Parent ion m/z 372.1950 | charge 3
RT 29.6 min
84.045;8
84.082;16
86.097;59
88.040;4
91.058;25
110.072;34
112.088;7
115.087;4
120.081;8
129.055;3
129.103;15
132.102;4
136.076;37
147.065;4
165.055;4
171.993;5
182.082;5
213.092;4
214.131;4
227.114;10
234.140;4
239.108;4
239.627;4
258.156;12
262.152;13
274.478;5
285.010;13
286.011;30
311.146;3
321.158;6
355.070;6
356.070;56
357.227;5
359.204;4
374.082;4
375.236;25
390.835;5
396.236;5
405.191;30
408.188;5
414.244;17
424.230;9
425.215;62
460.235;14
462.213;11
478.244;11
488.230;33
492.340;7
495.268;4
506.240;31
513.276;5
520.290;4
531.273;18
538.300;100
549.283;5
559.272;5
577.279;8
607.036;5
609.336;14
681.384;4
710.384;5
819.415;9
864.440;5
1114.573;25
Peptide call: RTM[+15.9949]TAISRY [confident]
Calculated mass: 1113.5601 Da; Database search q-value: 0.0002; From protein: Transmembrane protein 44 (TMEM44, Q2T9K0); Protein positions: 368-376; Protein's organism: Homo sapiens; Precursor neutral mass: 1113.563 Da; Residues whose order the peaks leave open: R1-T2, S7-R8
Labelled peaks: 538.300 -> y4, 425.215 -> y3, 86.097 -> Imm-L/I, 136.076 -> Imm-Y, 488.230 -> b4-H2O, 506.240 -> b4, 405.191 -> b3, 1114.573 -> p, 609.336 -> y5, 258.156 -> b2, 478.244 -> a4, 577.279 -> b5, 112.088 -> Imm-R-NH3, 321.158 -> y2-NH3, 357.227 -> internal ISR, 408.188 -> y3-NH3, 182.082 -> y1, 559.272 -> b5-H2O, 513.276 -> b5-CH4SO, 710.384 -> y6, 549.283 -> a5, 520.290 -> y4-H2O

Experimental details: The specimen is from Homo sapiens. The sample: extract: MHC class I immunoprecipitated peptides. The experiment did not involve protease digestion of the sample. Spectra from orbitrap.